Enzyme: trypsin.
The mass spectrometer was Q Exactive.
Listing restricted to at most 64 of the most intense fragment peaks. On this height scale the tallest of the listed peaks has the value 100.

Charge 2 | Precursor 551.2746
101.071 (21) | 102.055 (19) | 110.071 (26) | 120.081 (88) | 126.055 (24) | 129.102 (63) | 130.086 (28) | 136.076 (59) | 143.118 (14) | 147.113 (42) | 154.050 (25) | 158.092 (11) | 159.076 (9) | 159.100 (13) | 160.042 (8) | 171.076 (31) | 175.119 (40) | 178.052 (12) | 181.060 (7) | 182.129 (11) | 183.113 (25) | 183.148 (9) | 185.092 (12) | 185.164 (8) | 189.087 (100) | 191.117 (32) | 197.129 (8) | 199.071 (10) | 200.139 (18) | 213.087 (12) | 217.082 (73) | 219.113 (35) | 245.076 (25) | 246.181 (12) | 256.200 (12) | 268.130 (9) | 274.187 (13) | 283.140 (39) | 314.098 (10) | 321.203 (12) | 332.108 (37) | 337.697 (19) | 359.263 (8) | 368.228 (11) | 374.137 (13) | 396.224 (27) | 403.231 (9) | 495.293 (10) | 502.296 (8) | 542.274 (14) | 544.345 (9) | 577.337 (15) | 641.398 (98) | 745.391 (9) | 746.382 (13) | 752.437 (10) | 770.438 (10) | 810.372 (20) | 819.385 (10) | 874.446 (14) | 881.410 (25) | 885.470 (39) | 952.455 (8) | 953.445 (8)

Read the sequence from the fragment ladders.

The precursor, m/z 551.2746 with charge state 2+, has neutral mass 1100.535 Da.

y series, read from the C-terminus, beginning at water plus a proton (19.018):
y1 147.113: +128.095 = K
y2 246.181: +99.068 = V
y3 359.263: +113.082 = L/I
y5 544.345: +185.082 = a mass that would fit A + N, or G + Q
y6 641.398: +97.053 = P
y7 770.438: +129.040 = E
y8 885.470: +115.032 = D
Taking the last y ion from MH+ leaves 216.07 = a mass that would fit D + T, or E + S

Reading the b ions from the N-terminus, with a proton (1.007) as the start:
b2 217.082: +216.075 = a mass that would fit D + T, or E + S
b3 332.108: +115.026 = D

Together the steps give [216.075]DEP[185.082]LVK, with each open stretch written as its mass. Any L could be I.

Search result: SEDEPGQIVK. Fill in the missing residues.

- SE: calculated 216.075, observed 216.075
- GQ: calculated 185.080, observed 185.082
Calculated mass 1100.535 Da; observed 1100.535 Da.

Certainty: near certain, 99%
Peak identities: [(101.071, "Imm-Q"), (102.055, "Imm-E"), (129.102, "y1-H2O"), (130.086, "y1-NH3"), (147.113, "y1"), (189.087, "a2"), (199.071, "b2-H2O"), (217.082, "b2"), (246.181, "y2"), (283.140, "int(PGQ)"), (314.098, "b3-H2O"), (321.203, "y6²⁺"), (332.108, "b3"), (359.263, "y3"), (396.224, "int(PGQI)"), (495.293, "int(PGQIV)"), (542.274, "precursor-H2O²⁺"), (544.345, "y5"), (641.398, "y6"), (770.438, "y7"), (885.470, "y8")]